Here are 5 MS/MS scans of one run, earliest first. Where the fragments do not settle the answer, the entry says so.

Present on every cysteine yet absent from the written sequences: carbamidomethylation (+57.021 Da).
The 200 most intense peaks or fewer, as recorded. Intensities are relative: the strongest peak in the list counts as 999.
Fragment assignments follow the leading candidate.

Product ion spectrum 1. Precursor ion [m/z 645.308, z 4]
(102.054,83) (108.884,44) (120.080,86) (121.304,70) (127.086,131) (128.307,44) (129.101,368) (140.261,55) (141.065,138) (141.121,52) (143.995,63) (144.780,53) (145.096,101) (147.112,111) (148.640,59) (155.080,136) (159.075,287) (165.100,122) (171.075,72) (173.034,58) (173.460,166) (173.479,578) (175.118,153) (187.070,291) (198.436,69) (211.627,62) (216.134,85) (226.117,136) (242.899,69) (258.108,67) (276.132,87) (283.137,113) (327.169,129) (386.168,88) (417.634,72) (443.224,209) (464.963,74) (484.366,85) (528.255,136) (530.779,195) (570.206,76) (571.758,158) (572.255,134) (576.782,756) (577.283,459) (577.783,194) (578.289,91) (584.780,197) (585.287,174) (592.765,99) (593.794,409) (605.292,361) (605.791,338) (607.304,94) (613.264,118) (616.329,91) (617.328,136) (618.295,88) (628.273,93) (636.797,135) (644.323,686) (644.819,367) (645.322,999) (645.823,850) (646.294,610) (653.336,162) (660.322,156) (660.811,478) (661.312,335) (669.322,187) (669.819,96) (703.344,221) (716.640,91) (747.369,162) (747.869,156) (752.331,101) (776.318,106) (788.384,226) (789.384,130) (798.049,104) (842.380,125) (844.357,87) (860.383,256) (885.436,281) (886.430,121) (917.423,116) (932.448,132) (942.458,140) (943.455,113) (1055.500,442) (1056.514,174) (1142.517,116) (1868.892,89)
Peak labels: 576.78: y11(2+) | 660.81: y13-NH3(2+) | 577.28: y11(2+) 13C | 1055.50: y10 | 605.29: y12(2+) | 605.79: y12(2+) 13C | 661.31: y13-NH3(2+) 13C | 187.07: b2 | 159.08: a2 | 885.44: y8 | 788.38: y7 | 443.22: y8(2+) | 577.78: y11(2+) 13C2 | 669.32: y13(2+) | 747.37: y15(2+) | 571.76: b13(2+) | 660.32: y13-H2O(2+) | 747.87: y15(2+) 13C | 175.12: y1 | 942.46: y9 | 155.08: int GP | 528.26: y10(2+) | 572.26: b13(2+) 13C | 127.09: int GP-CO | 789.38: y7 13C | 283.14: int QGP | 943.46: y9 13C | 798.05: y25(3+) | 669.82: y13(2+) 13C | 578.29: y11(2+) 13C3 | 386.17: b5 | 102.05: imm E | 171.08: int GP[+15.9949] | 258.11: b3
Leading candidate: GEAGAKGESGP[+15.9949]QGVQGPP[+15.9949]GPP[+15.9949]GEEGKR (confidence 0.50)

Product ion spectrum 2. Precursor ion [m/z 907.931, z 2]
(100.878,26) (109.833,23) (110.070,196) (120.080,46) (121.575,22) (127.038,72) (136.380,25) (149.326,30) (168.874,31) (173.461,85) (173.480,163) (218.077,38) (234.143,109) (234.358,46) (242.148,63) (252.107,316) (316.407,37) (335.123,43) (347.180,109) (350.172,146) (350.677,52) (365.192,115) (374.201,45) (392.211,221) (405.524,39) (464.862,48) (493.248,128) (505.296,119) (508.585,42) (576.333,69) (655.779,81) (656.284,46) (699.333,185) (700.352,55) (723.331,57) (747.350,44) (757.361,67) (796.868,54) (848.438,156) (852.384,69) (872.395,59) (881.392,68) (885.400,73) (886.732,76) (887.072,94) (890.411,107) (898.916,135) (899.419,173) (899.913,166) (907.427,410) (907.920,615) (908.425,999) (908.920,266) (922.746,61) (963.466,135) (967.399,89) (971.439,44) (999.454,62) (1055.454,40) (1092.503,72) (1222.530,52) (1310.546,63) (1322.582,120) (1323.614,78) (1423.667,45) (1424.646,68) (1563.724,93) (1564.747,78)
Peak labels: 908.43: p(2+) 13C | 907.92: p(2+) | 252.11: b2 | 908.92: p(2+) 13C2 | 392.21: y4 | 110.07: imm H | 899.42: p-NH3(2+) | 899.91: p-NH3(2+) 13C | 848.44: y9 | 963.47: y10 | 898.92: p-H2O(2+) | 493.25: b4 | 1322.58: y13 | 505.30: y5 | 365.19: b3 | 347.18: b3-H2O | 234.14: y2 | 1563.72: y15 | 967.40: b8 | 655.78: b12(2+) | 1092.50: y11 | 852.38: b7 | 576.33: y6 | 242.15: int LQ | 1310.55: b12 | 723.33: b6 | 656.28: b12(2+) 13C | 374.20: y4-H2O | 1423.67: b13
Leading candidate: HNLQTEEN[+0.9840]GSQAIGTSK (confidence 0.99)

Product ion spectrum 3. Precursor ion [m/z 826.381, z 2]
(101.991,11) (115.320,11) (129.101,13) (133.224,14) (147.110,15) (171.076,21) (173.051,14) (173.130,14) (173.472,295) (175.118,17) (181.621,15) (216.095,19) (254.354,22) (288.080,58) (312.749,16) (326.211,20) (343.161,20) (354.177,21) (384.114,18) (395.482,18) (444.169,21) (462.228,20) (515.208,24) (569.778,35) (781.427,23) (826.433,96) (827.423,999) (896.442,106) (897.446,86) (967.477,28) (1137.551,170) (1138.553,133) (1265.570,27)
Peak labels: 1137.55: y13 | 1138.55: y13 13C | 896.44: y10 | 897.45: y10 13C | 288.08: b3 | 967.48: y11 | 515.21: b6 | 444.17: b5 | 343.16: int DVGA | 147.11: y1 | 173.05: b2 | 129.10: y1-H2O
Leading candidate: DGDVGAP[+15.9949]GAP[+15.9949]GPAGPAGEK (confidence 0.35)

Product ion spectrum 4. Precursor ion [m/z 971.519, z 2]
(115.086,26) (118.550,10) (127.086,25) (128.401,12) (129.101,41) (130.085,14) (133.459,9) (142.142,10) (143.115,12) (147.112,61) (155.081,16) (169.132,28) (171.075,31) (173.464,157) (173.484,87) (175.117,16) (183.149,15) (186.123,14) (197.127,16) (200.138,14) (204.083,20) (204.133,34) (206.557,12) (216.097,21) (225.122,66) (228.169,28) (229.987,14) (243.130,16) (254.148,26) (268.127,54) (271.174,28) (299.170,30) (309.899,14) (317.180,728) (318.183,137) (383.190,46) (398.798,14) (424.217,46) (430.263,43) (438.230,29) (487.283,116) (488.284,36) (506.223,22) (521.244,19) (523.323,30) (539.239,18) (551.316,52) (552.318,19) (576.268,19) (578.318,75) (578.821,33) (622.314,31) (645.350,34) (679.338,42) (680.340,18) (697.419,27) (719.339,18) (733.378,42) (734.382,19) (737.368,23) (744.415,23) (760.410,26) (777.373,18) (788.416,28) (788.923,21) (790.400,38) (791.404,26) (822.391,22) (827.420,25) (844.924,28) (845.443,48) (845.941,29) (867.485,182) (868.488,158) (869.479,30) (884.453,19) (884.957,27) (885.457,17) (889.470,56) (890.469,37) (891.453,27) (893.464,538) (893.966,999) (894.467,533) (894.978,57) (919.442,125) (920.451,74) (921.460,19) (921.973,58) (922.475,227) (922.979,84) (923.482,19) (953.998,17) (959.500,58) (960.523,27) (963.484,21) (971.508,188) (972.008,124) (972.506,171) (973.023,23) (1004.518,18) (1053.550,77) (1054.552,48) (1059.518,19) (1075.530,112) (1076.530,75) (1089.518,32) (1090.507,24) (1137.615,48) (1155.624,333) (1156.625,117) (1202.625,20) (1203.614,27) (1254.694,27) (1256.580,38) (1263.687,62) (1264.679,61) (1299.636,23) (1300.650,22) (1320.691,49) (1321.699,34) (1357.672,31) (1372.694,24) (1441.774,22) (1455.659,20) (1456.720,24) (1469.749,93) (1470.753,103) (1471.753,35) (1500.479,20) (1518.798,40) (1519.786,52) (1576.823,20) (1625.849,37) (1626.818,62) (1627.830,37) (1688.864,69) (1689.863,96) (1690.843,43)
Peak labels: 893.97: y19(2+) 13C | 317.18: y3 | 893.46: y19(2+) | 894.47: y19(2+) 13C2 | 971.51: p(2+) | 867.49: y9 | 972.51: p(2+) 13C2 | 868.49: y9 13C | 318.18: y3 13C | 972.01: p(2+) 13C | 487.28: y5 | 1075.53: b12 | 1689.86: y18 13C | 1053.55: y11 | 1076.53: b12 13C | 1688.86: y18 | 1263.69: y13 | 147.11: y1 | 921.97: y20(2+) | 889.47: b10 | 268.13: int GPP[+15.9949] | 551.32: int P[+15.9949]GPIGL | 1054.55: y11 13C | 424.22: b5 | 430.26: y4 | 679.34: b8 | 129.10: a2 | 1518.80: y16 | 1625.85: b18 | 890.47: b10 13C | 488.28: y5 13C | 204.13: y2 | 622.31: b7 | 299.17: y3-H2O | 438.23: int P[+15.9949]GPIG | 788.42: y17(2+) | 884.96: y19-NH3(2+) | 697.42: y7 | 254.15: b3 | 788.92: y17(2+) 13C | 884.45: y19-H2O(2+) | 552.32: int P[+15.9949]GPIGL 13C | 680.34: b8 13C | 885.46: y19-NH3(2+) 13C | 186.12: y2-H2O | 130.09: y1-NH3
Leading candidate: VGPP[+15.9949]GPTGPIGEP[+15.9949]GPIGLP[+15.9949]GK (confidence 0.75)

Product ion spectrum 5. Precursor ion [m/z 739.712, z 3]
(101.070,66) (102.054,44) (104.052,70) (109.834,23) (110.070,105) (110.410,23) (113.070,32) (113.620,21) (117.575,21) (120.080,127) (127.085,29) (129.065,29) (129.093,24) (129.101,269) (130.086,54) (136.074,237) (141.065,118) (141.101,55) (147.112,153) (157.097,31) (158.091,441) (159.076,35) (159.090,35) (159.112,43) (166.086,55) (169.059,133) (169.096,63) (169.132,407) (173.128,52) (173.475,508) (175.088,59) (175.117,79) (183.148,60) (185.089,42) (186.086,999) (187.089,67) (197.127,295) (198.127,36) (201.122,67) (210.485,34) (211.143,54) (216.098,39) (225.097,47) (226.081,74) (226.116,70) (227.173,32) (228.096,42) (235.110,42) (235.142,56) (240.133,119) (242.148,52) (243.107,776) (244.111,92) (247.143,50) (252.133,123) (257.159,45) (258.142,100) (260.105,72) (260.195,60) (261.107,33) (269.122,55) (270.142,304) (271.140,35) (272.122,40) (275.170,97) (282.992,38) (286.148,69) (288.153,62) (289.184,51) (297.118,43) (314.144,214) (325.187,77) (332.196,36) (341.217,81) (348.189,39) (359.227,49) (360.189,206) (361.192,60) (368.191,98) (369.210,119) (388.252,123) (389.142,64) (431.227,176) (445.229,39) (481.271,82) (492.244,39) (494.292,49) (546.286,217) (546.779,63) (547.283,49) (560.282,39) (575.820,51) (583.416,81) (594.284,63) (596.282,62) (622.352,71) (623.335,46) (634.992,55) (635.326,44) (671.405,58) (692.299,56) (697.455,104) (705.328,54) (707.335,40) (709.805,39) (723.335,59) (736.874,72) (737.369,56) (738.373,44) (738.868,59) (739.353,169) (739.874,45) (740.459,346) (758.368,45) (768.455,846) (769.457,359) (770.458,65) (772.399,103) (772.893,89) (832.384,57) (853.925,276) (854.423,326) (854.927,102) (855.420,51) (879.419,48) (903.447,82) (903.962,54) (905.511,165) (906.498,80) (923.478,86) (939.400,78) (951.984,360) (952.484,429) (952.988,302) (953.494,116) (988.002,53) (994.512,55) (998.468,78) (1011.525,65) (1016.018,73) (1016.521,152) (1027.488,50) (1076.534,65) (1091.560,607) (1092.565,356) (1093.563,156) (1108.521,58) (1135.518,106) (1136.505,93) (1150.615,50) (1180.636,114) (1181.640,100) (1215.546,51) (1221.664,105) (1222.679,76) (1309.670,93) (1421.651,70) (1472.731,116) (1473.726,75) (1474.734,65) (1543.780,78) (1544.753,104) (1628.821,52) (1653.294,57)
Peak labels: 186.09: b2 | 768.46: y7 | 243.11: b3 | 158.09: a2 | 952.48: y16(2+) 13C | 169.13: int PV-CO | 951.98: y16(2+) | 769.46: y7 13C | 854.42: y14(2+) 13C | 952.99: y16(2+) 13C2 | 197.13: int PV | 853.93: y14(2+) | 129.10: y1-H2O | 136.07: imm Y | 314.14: b4 | 360.19: int PVY | 431.23: int APVY | 905.51: y8 | 147.11: y1 | 1016.52: y18(2+) 13C | 169.06: b2-NH3 | 120.08: imm F | 388.25: y3 | 1472.73: y12 | 953.49: y16(2+) 13C3 | 1180.64: y10 | 110.07: imm H | 772.40: y13(2+) | 854.93: y14(2+) 13C2 | 258.14: y2-NH3 | 1181.64: y10 13C | 275.17: y2 | 1309.67: y11 | 244.11: b3 13C | 341.22: int VLQ | 1543.78: y13 | 325.19: int GAPV | 1473.73: y12 13C | 226.08: b3-NH3 | 1016.02: y18(2+) | 736.87: y12(2+) | 622.35: int PPSVLQ | 226.12: int GAP | 286.15: a4 | 187.09: b2 13C | 101.07: imm Q | 1474.73: y12 13C2 | 770.46: y7 13C2 | 169.10: int AP | 594.28: int PVYAY | 361.19: int PVY 13C | 671.41: y6 | 737.37: y12(2+) 13C | 141.10: int AP-CO | 130.09: y1-NH3 | 242.15: int LQ | 494.29: int PPSVL | 225.10: b3-H2O | 257.16: y2-H2O | 102.05: imm E | 297.12: b4-NH3 | 185.09: int PS | 157.10: int PS-CO | 129.07: int AG
Leading candidate: NAGAPVYAYEFQHPPSVLQK via the M+1 peak (confidence 0.99)

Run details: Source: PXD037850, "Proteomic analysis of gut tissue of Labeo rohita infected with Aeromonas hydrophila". Derived from Labeo rohita. Sample details: material: intestine tissue; treatment: vehicle (PBS injection); time: 48 hours post infection. The protease used was trypsin. For these measurements the instrument was Orbitrap Fusion and fragmentation was done by HCD.